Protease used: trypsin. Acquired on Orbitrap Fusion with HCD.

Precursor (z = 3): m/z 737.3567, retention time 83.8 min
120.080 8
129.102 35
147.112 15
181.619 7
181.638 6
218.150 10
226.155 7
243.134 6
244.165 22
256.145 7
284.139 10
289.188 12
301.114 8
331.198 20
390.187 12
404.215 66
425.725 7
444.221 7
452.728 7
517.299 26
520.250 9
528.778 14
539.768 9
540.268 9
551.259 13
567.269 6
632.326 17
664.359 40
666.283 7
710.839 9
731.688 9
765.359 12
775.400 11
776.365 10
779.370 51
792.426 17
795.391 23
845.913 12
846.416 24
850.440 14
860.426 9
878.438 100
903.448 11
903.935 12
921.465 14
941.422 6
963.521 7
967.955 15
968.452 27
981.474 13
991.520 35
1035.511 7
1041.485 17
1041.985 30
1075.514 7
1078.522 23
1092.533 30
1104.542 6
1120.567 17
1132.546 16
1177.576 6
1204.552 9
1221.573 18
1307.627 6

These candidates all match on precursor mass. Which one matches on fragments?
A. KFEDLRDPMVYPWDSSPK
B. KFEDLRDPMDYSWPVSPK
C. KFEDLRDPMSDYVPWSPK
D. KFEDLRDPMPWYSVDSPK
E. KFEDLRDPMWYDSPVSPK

Choice D (KFEDLRDPMPWYSVDSPK). Match counts for b and y ions: 11 for A, 11 for B, 11 for C, 13 for D and 11 for E.

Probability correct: 99%
Peak identities: 147.112 y1; 244.165 y2; 331.198 y3; 632.326 y6; 795.391 y7; 981.474 y8; 1078.522 y9; 539.768 y9^2; 845.913 y14^2; 967.955 y16^2; 1041.485 y17^2; 452.728 b7^2; 1132.546 b9; 129.102 y1-18; 226.155 y2-18; 444.221 b7-17^2; 731.688 parent-17^3; 120.080 imm. F; 540.268 y9^2 isotope; 968.452 y16^2 isotope; 1041.985 y17^2 isotope
Looks chimeric with: LGEHNIDVLEGNEQFINAAK (3+), giving 218.150 y2; 289.188 y3; 551.259 b5; 779.370 b7; 878.438 b8; 991.520 b9; 1120.567 b10